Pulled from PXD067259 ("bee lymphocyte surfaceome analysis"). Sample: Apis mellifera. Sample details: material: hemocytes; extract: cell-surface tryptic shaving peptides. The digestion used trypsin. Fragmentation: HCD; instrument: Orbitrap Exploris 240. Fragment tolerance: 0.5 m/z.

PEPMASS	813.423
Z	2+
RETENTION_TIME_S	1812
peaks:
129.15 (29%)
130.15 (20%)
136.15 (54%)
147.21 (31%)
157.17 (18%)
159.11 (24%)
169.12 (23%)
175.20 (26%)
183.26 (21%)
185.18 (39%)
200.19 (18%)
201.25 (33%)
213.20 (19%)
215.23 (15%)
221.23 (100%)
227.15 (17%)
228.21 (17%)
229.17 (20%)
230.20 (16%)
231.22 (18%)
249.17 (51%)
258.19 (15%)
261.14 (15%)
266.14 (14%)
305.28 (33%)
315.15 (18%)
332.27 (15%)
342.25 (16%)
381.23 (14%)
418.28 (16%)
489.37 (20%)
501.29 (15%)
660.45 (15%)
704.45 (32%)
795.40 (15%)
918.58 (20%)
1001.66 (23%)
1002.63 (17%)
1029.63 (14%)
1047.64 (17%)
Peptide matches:
1. TFTTQETITNAISAK - 99%
Chemical formula: C70H116N18O26
Theoretical neutral mass: 1624.8308 Da
Backbone bonds with an ion: 8 of 14
Protein match: Glucose-6-phosphate isomerase (551154, A0A7M7RA26)
Organism: Apis mellifera
Precursor neutral mass: 1624.831 Da
Residues whose order the peaks leave open: T1-F2, T3-Q5, T7-I8, T9-N10, S13-A14
Peaks accounted for: 129.15 y1-H2O | 147.21 y1 | 200.19 y2-H2O | 221.23 a2 | 231.22 b2-H2O | 249.17 b2 | 305.28 y3 | 332.27 b3-H2O | 418.28 y4 | 489.37 y5 | 704.45 y7 | 918.58 y9 | 1029.63 y10-H2O | 1047.64 y10